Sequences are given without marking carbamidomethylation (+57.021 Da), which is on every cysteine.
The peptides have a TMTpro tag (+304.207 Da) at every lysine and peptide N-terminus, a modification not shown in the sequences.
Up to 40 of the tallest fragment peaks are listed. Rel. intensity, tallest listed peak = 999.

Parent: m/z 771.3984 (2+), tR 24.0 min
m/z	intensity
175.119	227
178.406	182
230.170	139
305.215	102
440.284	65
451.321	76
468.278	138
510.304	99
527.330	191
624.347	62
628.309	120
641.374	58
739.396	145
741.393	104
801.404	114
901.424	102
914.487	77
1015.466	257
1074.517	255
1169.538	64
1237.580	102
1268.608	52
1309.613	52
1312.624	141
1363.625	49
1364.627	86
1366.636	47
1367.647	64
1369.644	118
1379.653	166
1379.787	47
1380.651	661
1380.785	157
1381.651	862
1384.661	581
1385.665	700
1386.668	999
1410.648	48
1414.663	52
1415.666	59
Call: YCICNPGVVR (0.99)
Formula: C60[13C]7H109N17[15N]2O18S2 | Cleavages seen: 8 of 9 | Protein match: IQ motif and SEC7 domain-containing protein 1 (IQSEC1, Q6DN90) | Location: 635-644 | Organism: Homo sapiens | Neutral mass: 1540.782 Da | Residues whose order the peaks leave open: P6-G7
Fragment matches:
175.119	227	y1
178.406	182	n/a
230.170	139	n/a
305.215	102	whole tag
440.284	65	a1
451.321	76	n/a
468.278	138	b1
510.304	99	y5-NH3
527.330	191	y5
624.347	62	y6-NH3
628.309	120	b2
641.374	58	y6
739.396	145	n/a
741.393	104	b3
801.404	114	y7
901.424	102	b4
914.487	77	y8
1015.466	257	b5
1074.517	255	y9
1169.538	64	b7
1237.580	102	n/a
1268.608	52	b8
1309.613	52	n/a
1312.624	141	n/a
1363.625	49	n/a
1364.627	86	n/a
1366.636	47	n/a
1367.647	64	n/a
1369.644	118	n/a
1379.653	166	n/a
1379.787	47	n/a
1380.651	661	n/a
1380.785	157	n/a
1381.651	862	n/a
1384.661	581	n/a
1385.665	700	n/a
1386.668	999	n/a
1410.648	48	n/a
1414.663	52	n/a
1415.666	59	n/a

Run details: The biological source of the sample is Homo sapiens. Sample conditions: strain: HCT116; material: cell lysate; extract: soluble fraction after 48-58 °C heat gradient; multiplexed treatments: water control, O-acetyl-ADP-ribose, ADP-ribose, nicotinamide, NAD, AMP (1 mM each). The sample was digested using trypsin. Fragment spectra were generated by HCD and measured on Orbitrap Fusion Lumos.